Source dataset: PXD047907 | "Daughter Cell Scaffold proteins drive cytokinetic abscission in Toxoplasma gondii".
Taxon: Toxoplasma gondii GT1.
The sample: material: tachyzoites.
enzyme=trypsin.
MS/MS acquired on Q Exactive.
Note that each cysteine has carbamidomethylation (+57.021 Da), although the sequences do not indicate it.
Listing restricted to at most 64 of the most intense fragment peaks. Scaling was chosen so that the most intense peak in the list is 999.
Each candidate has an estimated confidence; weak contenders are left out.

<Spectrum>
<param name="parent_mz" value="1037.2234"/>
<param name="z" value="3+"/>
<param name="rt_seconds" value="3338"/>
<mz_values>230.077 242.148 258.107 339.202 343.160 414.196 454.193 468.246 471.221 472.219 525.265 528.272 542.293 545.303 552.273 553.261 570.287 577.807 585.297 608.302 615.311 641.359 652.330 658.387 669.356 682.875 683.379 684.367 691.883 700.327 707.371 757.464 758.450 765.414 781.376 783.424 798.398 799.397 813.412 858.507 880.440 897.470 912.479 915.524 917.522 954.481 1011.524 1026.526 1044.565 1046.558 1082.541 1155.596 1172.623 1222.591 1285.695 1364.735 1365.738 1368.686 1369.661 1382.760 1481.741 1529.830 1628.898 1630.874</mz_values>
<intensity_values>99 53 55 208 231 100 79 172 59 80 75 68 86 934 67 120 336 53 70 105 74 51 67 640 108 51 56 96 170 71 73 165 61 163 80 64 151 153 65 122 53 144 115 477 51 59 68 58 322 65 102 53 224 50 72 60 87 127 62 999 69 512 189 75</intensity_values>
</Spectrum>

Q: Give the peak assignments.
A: 545.303 y5 | 658.387 y6 +L | 858.507 y8 +TV | 915.524 y9 +G | 1044.565 y10 +E | 1172.623 y11 +Q | 1285.695 y12 +L | 1382.760 y13 +P | 691.883 y13²⁺ | 1529.830 y14 +F | 765.414 y14²⁺ | 1628.898 y15 +V | 230.077 b2 +ND | 343.160 b3 +L | 414.196 b4 +A | 471.221 b5 +G | 570.287 b6 +V | 669.356 b7 +V | 798.398 b8 +E | 897.470 b9 +V | 954.481 b10 +G | 1082.541 b12 +GA | 1368.686 b15 +SAQ | 1481.741 b16 +I | 528.272 y5-NH3 | 641.359 y6-NH3 | 1155.596 y11-NH3 | 577.807 y11-H2O²⁺ | 1365.738 y13-NH3 | 682.875 y13-H2O²⁺ | 683.379 y13-NH3²⁺ | 454.193 b5-NH3 | 552.273 b6-H2O | 553.261 b6-NH3 | 652.330 b7-NH3 | 781.376 b8-NH3 | 880.440 b9-NH3 | 1222.591 b14-H2O | 542.293 a6 | 242.148 int QI | 258.107 int QE | 339.202 int PLQ | 468.246 int PLQE | 525.265 int PLQEG | 799.397 b8 M+1

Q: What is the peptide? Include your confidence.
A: NDLAGVVEVGGASAQIVFPLQEGTVLPSSVR, 99%

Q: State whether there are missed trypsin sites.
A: Zero.

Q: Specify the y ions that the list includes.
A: y5, y6, y8, y9, y10, y11, y12, y13, y14 and y15.

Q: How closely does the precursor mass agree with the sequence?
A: That is an error of +0.9 ppm, since the calculated m/z is 1037.2225.

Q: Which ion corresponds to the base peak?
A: Ion: y13. m/z: 1382.760. Corresponds to the last 13 residues (PLQEGTVLPSSVR), charge 1+.